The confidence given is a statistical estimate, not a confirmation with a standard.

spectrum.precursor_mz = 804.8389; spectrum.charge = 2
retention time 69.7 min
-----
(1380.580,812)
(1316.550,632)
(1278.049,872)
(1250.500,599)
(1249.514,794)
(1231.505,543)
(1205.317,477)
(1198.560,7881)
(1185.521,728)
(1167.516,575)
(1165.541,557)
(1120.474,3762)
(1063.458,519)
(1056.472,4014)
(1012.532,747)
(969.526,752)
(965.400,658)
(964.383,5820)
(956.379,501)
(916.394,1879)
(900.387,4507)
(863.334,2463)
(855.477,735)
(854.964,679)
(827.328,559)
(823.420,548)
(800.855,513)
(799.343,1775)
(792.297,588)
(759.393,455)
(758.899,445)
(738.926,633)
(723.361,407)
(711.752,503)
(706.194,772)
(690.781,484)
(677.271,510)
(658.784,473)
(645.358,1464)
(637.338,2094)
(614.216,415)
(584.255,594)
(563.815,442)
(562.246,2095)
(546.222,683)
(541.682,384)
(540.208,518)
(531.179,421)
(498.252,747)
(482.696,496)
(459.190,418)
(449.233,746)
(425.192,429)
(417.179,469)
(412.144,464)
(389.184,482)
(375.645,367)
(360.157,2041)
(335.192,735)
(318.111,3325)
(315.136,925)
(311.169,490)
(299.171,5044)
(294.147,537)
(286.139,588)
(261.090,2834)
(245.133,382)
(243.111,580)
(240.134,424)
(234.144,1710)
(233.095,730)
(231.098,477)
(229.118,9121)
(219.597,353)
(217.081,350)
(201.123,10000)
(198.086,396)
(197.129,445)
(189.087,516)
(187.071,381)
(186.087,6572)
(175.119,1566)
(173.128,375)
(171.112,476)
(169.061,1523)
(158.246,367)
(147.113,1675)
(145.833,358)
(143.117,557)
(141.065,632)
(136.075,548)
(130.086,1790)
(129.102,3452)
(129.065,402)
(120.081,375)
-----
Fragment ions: 147.11 y1 +K; 294.15 y2 +M[Oxidation]; 425.19 y3 +M; 562.25 y4 +H; 677.27 y5 +D; 792.30 y6 +D; 863.33 y7 +A; 964.38 y8 +T; 482.70 y8^2; 1063.46 y9 +V; 1120.47 y10 +G; 1249.51 y11 +E; 690.78 y12^2 +M; 229.12 b2 +DI; 360.16 b3 +M; 546.22 b5 +EG; 129.10 y1-H2O; 130.09 y1-NH3; 799.34 y7-CH4SO; 900.39 y8-CH4SO; 1056.47 y10-CH4SO; 1185.52 y11-CH4SO; 1231.51 y11-H2O; 1316.55 y12-CH4SO; 658.78 y12-CH4SO^2; 201.12 a2; 286.14 int(EGV); 318.11 int(MEG); 417.18 int(MEGV)
Leading candidate: DIMEGVTADDHMM[Oxidation]K
Conf.: strong
Molecular formula: C64H105N17O25S3
Calculated monoisotopic mass: 1607.6630 Da
Precursor error: +0.2 ppm
Bond coverage: 12 of 13
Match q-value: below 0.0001
Observed mass: 1607.663 Da
Stretches of unproven order: D1-I2

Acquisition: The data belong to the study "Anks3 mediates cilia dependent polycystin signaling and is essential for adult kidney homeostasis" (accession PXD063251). The sample originates from Mus musculus. Conditions of this sample: strain: Pkd1 flox/flox; Pax8rtTA; TetOCre; material: primary kidney cell culture; extract: anti-Anks3 immunoprecipitate, 75 kDa gel band. Proteins were cut into peptides with trypsin. The experiment used Q Exactive Plus as its mass spectrometer.